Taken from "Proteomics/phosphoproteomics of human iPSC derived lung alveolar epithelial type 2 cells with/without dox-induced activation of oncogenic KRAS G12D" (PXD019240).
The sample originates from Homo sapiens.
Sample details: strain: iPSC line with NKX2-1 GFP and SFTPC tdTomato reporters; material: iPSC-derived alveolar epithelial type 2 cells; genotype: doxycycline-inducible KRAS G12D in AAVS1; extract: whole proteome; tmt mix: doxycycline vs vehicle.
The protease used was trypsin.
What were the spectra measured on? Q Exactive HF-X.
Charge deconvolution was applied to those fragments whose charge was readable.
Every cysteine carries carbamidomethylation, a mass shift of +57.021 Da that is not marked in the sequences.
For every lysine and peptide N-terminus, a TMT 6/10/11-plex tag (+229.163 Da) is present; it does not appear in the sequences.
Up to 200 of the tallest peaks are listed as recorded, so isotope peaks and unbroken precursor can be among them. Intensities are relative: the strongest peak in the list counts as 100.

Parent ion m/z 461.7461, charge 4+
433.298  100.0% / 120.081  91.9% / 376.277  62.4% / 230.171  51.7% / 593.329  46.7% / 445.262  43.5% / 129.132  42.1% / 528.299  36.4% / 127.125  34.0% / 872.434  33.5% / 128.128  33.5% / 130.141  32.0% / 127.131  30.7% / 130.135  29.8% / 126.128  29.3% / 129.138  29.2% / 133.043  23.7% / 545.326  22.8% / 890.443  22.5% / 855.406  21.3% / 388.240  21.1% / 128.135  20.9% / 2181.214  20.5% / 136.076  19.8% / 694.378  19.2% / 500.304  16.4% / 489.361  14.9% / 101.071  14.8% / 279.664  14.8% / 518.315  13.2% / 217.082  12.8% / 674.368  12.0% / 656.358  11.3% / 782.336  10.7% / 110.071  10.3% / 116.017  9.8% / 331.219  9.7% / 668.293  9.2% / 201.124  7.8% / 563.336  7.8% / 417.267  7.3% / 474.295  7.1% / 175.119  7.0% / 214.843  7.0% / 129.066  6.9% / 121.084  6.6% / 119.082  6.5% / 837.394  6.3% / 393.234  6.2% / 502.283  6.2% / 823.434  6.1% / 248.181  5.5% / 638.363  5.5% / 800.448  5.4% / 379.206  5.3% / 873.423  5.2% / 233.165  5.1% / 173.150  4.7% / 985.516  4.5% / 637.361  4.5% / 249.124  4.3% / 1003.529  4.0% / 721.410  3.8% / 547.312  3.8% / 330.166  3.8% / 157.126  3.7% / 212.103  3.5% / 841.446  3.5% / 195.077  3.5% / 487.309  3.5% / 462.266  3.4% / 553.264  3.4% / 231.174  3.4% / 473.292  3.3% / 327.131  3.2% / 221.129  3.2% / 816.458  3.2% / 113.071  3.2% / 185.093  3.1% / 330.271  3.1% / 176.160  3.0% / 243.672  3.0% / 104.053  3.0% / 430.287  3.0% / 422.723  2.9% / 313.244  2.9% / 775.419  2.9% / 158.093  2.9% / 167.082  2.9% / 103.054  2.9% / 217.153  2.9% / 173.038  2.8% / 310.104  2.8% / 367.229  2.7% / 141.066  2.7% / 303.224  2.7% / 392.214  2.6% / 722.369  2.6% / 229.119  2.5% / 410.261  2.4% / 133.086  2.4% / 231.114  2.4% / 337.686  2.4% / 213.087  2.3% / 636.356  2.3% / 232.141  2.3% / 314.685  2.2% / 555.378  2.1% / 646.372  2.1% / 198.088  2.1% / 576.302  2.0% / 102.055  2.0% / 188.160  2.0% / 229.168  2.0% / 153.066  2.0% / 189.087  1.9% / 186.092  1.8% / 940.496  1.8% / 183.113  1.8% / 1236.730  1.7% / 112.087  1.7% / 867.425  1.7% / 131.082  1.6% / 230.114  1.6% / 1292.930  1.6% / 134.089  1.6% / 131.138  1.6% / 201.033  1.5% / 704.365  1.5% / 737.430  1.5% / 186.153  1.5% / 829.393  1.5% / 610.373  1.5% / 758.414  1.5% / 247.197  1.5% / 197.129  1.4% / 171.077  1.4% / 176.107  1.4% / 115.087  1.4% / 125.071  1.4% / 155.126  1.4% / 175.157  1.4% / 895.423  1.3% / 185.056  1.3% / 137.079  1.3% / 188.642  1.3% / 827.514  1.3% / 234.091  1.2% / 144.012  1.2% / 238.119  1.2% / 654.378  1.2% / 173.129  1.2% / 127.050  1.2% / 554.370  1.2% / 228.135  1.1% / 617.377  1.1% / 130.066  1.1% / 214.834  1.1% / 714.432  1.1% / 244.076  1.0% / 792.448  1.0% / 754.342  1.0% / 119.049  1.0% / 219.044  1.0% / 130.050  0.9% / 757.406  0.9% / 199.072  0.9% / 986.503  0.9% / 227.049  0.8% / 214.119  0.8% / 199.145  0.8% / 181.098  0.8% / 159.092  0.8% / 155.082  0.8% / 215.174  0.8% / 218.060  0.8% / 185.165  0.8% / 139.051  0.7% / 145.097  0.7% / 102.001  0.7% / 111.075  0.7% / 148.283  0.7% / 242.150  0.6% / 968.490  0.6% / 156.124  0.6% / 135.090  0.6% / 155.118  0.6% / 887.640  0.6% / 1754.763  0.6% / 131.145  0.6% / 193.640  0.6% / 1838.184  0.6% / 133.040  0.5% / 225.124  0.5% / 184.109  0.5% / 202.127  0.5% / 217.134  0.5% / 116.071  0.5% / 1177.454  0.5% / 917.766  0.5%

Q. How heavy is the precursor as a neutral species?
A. A neutral mass of 1842.955 Da follows from (m/z − 1.00728) × 4.

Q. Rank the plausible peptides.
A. TGGTQTDLFTCGK, high, 99%

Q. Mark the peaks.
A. 101.071 is imm. Q, 120.081 is imm. F, 121.084 is imm. F M+1, 126.128 is reporter ion, 127.125 is reporter ion, 127.131 is reporter ion, 128.128 is reporter ion, 128.135 is reporter ion, 129.132 is reporter ion, 129.138 is reporter ion, 130.135 is reporter ion, 130.141 is reporter ion, 131.138 is reporter ion, 131.145 is reporter ion, 133.043 is imm. C(cam), 188.642 is y1^2, 189.087 is int(TD-CO), 199.072 is int(TD-H2O), 201.124 is int(DL-CO), 202.127 is int(DL-CO) M+1, 212.103 is int(TQ-H2O), 217.082 is int(TD), 217.153 is y2^2, 218.060 is int(CG), 221.129 is int(FT-CO), 229.119 is int(DL), 230.114 is int(TQ), 230.171 is tag ion, 231.114 is int(FT-H2O), 231.174 is tag ion M+1, 249.124 is int(FT), 303.224 is a1, 330.166 is int(TDL), 331.219 is b1, 376.277 is y1, 388.240 is b2, 417.267 is a3, 433.298 is y2, 445.262 is b3, 528.299 is b4-H2O, 576.302 is y3-NH3, 593.329 is y3, 646.372 is a5, 656.358 is b5-H2O, 674.368 is b5, 694.378 is y4, 757.406 is b6-H2O, 775.419 is b6, 823.434 is y5-H2O, 841.446 is y5, 872.434 is b7-H2O, 873.423 is b7-NH3, 890.443 is b7, 985.516 is b8-H2O, 986.503 is b8-NH3, 1003.529 is b8

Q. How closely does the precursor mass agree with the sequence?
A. Expected m/z 461.7461; deviation +0.1 ppm.

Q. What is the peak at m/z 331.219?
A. m/z 331.219 is assigned as b1, that is, the first residue (T), charge 1+.

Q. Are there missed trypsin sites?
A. Count: 0.